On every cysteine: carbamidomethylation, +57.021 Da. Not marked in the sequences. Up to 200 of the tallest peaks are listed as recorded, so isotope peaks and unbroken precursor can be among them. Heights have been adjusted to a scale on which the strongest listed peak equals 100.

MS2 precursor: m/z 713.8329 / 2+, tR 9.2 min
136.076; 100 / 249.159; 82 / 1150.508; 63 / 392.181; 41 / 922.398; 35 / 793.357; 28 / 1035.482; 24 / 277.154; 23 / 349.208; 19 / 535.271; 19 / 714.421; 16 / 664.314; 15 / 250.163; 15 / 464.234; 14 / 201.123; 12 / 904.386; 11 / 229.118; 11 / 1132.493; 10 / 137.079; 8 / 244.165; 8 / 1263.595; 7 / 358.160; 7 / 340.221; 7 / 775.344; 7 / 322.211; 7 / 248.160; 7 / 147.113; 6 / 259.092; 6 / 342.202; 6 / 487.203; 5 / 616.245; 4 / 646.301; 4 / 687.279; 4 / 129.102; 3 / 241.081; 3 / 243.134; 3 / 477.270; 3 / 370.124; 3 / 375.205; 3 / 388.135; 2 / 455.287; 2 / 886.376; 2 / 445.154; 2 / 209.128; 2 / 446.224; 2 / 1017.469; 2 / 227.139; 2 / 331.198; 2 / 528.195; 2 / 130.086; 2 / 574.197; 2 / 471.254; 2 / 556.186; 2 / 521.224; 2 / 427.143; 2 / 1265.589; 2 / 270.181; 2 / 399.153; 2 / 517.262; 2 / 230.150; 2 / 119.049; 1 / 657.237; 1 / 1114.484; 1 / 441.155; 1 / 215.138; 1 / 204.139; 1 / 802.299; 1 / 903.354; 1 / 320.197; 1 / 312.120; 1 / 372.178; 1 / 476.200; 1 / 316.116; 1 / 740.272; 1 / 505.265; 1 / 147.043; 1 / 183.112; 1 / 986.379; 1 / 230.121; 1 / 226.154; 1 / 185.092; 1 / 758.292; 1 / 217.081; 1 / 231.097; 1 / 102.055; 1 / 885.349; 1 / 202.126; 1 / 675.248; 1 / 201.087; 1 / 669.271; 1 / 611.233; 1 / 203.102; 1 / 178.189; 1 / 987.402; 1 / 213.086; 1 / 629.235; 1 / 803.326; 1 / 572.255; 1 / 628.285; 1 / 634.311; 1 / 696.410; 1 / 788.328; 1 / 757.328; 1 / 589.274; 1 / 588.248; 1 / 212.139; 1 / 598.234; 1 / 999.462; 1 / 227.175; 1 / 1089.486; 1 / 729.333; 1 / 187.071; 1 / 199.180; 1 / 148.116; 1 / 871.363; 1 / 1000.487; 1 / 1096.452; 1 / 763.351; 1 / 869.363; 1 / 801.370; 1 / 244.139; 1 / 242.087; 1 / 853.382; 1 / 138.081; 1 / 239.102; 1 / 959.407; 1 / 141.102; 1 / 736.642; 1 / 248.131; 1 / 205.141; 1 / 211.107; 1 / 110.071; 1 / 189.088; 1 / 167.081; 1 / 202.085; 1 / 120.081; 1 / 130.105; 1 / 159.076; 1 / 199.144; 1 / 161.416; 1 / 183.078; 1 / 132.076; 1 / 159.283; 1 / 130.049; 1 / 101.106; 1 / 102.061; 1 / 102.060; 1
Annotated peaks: 147.113 y1, 248.160 y2, 349.208 y3, 464.234 y4, 535.271 y5, 664.314 y6, 793.357 y7, 922.398 y8, 1035.482 y9, 1150.508 y10, 1263.595 y11, 277.154 b2, 392.181 b3, 505.265 b4, 634.311 b5, 763.351 b6, 129.102 y1-H2O, 130.086 y1-NH3, 230.150 y2-H2O, 331.198 y3-H2O, 446.224 y4-H2O, 517.262 y5-H2O, 646.301 y6-H2O, 775.344 y7-H2O, 904.386 y8-H2O, 1017.469 y9-H2O, 1132.493 y10-H2O, 249.159 a2, 477.270 a4, 159.076 int. AD-CO, 185.092 int. TT-H2O, 187.071 int. AD, 189.088 int. DT-CO, 201.087 int. EA, 201.123 int. LD-CO, 203.102 int. TT, 215.138 int. LE-CO, 217.081 int. DT, 229.118 int. LD, 231.097 int. EE-CO, 241.081 int. EE-H2O, 243.134 int. LE, 259.092 int. EE, 316.116 int. EAD, 342.202 int. LDL, 358.160 int. DLE, 370.124 int. EEE-H2O, 372.178 int. LEE, 388.135 int. EEE, 445.154 int. EEAD, 487.203 int. DLEE, 101.106 imm K, 102.055 imm E, 136.076 imm Y, 130.105 y1-H2O 13C, 137.079 imm Y 13C, 138.081 imm Y 13C2, 148.116 y1 13C, 202.126 int. LD-CO 13C, 230.121 int. LD 13C, 242.087 int. EE-H2O 13C, 244.139 int. LE 13C, 250.163 a2 13C
Best match: YLDLEEEADTTK (confident, 99%)
PTMs: none
Elemental formula: C61H95N13O26
Mass error: +0.1 ppm
Share of listed intensity explained: 85%

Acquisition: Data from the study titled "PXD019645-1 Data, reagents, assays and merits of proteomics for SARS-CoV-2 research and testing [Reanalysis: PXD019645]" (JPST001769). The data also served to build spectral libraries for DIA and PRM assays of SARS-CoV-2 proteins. The sample was digested using trypsin. Acquired on Orbitrap Fusion Lumos.